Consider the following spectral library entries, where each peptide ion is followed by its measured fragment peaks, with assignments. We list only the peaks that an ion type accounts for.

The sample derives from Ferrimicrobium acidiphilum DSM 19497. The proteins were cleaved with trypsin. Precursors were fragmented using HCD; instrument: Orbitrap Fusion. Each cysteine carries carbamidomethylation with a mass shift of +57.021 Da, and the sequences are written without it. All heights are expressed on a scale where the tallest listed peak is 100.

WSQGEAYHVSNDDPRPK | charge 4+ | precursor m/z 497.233
159.092[29.7] imm(W); 216.098[5.7] SQ internal; 226.156[3.4] y2-H2O; 237.135[3.2] HV internal
240.651[4.1] y4-NH3^2; 244.166[6.2] y2; 249.164[100.0] y4^2; 254.161[9.3] PR internal
274.118[6.1] b2; 372.167[2.6] AYH internal; 385.153[3.2] b3-NH3; 400.267[4.3] y3
432.137[2.2] SNDD internal; 464.730[3.8] y8^2; 471.697[2.6] b8-NH3^2; 492.976[8.6] precursor-NH3^4
493.230[5.0] precursor-NH3^4 13C; 528.916[3.2] y14^3; 529.251[4.3] y14^3 13C; 571.220[2.3] b5-NH3
582.795[5.1] y10^2; 612.346[2.2] y5; 642.255[2.5] b6-NH3; 664.326[2.9] y11^2
699.839[6.5] y12^2; 736.783[2.8] b13-NH3^2; 784.350[3.0] y14-NH3^2; 792.873[19.0] y14^2
841.409[2.5] y7; 848.387[3.1] y15-NH3^2; 928.442[9.2] y8; 1027.511[3.8] y9
P(correct): 99%

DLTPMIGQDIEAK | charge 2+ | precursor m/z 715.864
129.102[1.7] y1-H2O; 147.112[2.5] y1; 171.113[2.8] IG internal; 199.108[1.9] TP internal
201.105[12.8] PM-CO internal; 201.123[28.2] a2; 218.149[8.4] y2; 229.099[12.1] PM internal
229.118[28.5] b2; 302.174[1.4] a3; 329.182[3.6] y3-H2O; 330.164[12.4] b3
342.185[4.3] PMI internal; 347.192[3.6] y3; 409.210[1.9] b4-H2O; 460.276[4.3] y4
540.238[1.9] b5-H2O; 542.280[2.3] y10-H2O^2; 551.285[73.3] y10^2; 558.265[2.3] b5
575.301[5.7] y5; 592.804[9.1] y11-H2O^2; 601.809[14.1] y11^2; 642.295[8.2] PMIGQD internal
653.339[2.2] b6-H2O; 703.359[4.2] y6; 706.860[2.5] precursor-H2O^2; 760.385[57.6] y7
873.469[51.4] y8; 1004.509[26.0] y9; 1084.532[2.6] b10; 1101.563[100.0] y10
1202.605[5.6] y11
P(correct): 99%